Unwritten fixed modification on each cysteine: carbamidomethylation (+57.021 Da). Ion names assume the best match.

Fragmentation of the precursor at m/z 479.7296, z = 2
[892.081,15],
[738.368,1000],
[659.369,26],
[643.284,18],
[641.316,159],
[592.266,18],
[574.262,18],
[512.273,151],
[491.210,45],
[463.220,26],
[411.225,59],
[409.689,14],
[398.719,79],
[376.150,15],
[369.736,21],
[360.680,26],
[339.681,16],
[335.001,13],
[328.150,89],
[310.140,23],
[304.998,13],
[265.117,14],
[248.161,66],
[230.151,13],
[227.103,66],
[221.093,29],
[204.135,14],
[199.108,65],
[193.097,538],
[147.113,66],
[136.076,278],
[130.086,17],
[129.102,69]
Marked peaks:
147.113 y1
248.161 y2
411.225 y3
512.273 y4
641.316 y5
738.368 y6
221.093 b2
129.102 y1-18
130.086 y1-17
230.151 y2-18
360.680 y6-18^2
193.097 a2
199.108 int. PE-28
227.103 int. PE
265.117 int. TY
310.140 int. PET-18
328.150 int. PET
592.266 int. PETYT
136.076 immonium Y
Ranking:
1) GYPETYTK (99%)
Modifications: none; Formula: C44H63N9O15; Monoisotopic mass: 957.4444 Da; Mass error: +0.3 ppm; Cleavages seen: 6 of 7; Source protein: Trifunctional purine biosynthetic protein adenosine-3 (LOC113499068, A0A7E5W3W1); Protein positions: 344-351; Species: Trichoplusia ni; Neutral mass: 957.445 Da

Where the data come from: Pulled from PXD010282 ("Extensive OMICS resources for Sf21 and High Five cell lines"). The study covers Spodoptera frugiperda and Trichoplusia ni. Sample details: strain: High Five; material: cells; extract: tryptic peptides, high pH reversed-phase prefractionated; method: MaxQuant Andromeda peak list, HCD FTMS. Peptides were generated by digestion with trypsin. These are deconvoluted peaks, so an ion of higher charge, the precursor included, can appear at its 1+ m/z.